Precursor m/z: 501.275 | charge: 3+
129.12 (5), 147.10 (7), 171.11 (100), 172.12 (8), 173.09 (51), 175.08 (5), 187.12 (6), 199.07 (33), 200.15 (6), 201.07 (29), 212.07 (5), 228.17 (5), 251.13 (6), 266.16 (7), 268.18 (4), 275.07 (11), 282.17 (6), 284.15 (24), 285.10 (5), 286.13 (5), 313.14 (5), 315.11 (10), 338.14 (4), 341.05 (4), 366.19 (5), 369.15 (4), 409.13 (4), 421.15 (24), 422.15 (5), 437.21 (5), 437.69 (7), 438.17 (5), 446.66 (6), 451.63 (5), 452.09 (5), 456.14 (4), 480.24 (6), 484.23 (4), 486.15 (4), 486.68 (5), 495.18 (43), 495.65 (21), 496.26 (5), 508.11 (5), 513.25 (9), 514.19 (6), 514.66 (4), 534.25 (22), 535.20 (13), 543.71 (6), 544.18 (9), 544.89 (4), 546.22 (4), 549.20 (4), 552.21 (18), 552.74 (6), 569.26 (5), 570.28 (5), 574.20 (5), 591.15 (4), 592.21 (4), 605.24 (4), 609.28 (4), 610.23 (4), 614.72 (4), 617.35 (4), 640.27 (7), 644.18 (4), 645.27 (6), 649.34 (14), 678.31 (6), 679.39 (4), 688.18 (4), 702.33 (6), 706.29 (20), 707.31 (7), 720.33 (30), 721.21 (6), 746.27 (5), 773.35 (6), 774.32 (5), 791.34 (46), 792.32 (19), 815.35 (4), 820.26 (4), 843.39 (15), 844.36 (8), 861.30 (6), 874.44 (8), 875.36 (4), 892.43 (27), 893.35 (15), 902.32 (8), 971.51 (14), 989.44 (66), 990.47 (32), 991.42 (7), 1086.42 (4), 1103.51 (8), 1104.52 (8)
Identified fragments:
147.10	y1+
284.15	y2+
421.15	y3+
534.25	y4+
649.34	y5+
720.33	y6+
791.34	y7+
892.43	y8+
989.44	y9+
1103.51	y10+
552.21	y10++
199.07	b2+
286.13	b3+
513.25	b5+
678.31	b13++
874.44	y8-H2O+
171.11	a2+
422.15	y3+ isotope
721.21	y6+ isotope
792.32	y7+ isotope
893.35	y8+ isotope
990.47	y9+ isotope
First choice: VVSLNPTAADLHHK 0.99
Modifications: none
Chemical formula: C66H108N20O20
Share of listed intensity explained: 48%
Bond coverage: 12 of 13
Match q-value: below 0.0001
Taxon: Trichodesmium erythraeum
Neutral mass: 1500.803 Da

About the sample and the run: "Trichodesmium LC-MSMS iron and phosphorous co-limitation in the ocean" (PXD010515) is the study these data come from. Source species: Trichodesmium erythraeum IMS101. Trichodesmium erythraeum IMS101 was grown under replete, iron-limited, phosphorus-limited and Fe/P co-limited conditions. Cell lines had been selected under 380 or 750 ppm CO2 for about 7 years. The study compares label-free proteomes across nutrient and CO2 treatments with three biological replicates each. Sample conditions: strain: IMS101. The protein sample was treated with trypsin for digestion. Source instrument: Orbitrap Fusion. The fragment scans are low resolution (about ±0.5 m/z).